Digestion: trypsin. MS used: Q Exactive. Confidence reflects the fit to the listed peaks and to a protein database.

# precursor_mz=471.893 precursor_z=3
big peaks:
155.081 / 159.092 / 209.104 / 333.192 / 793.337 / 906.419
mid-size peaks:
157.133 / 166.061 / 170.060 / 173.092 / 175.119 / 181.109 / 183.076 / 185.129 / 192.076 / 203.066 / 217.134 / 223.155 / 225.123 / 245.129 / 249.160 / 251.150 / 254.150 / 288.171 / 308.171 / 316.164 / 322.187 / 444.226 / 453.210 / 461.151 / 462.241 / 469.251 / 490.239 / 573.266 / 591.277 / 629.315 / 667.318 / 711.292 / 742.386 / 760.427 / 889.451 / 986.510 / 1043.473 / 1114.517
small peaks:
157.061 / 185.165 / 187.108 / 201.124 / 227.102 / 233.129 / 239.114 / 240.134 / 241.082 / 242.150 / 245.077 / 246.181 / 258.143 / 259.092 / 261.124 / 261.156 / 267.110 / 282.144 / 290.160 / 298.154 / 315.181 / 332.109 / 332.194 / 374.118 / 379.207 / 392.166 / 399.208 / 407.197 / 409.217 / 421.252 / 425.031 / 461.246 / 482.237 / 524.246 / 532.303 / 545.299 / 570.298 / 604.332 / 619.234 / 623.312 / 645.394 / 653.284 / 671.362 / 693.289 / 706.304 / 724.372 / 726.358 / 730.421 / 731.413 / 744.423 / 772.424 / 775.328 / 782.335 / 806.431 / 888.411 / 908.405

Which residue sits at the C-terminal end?
It is lysine (K).

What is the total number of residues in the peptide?
The peptide has 12 residues.

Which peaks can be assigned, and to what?
333.19 y(2) +WK | 591.28 y(4) +EE | 706.30 y(5) +D | 793.34 y(6) +S | 906.42 y(7) +L | 1043.47 y(8) +H | 1114.52 y(9) +A | 315.18 y(2)-H2O | 316.16 y(2)-NH3 | 444.23 y(3)-H2O | 573.27 y(4)-H2O | 775.33 y(6)-H2O | 888.41 y(7)-H2O | 183.08 b(2)-H2O | 282.14 b(3)-H2O | 490.24 b(5)-H2O | 173.09 a(2) | 242.15 AVA internal | 308.17 VAH internal | 322.19 AHL internal | 332.11 SDE internal | 374.12 DEE internal | 379.21 AVAH internal | 409.22 AHLS internal | 453.21 HLSD internal | 461.15 SDEE internal | 159.09 W immonium

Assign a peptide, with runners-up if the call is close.
EAVAHLSDEEWK, probability 99%

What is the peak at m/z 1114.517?
You are looking at y(9) at m/z 1114.517, which corresponds to the last 9 residues (AHLSDEEWK), charge 1+.

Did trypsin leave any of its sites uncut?
None were missed.

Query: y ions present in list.
y2, y4, y5, y6, y7, y8 and y9.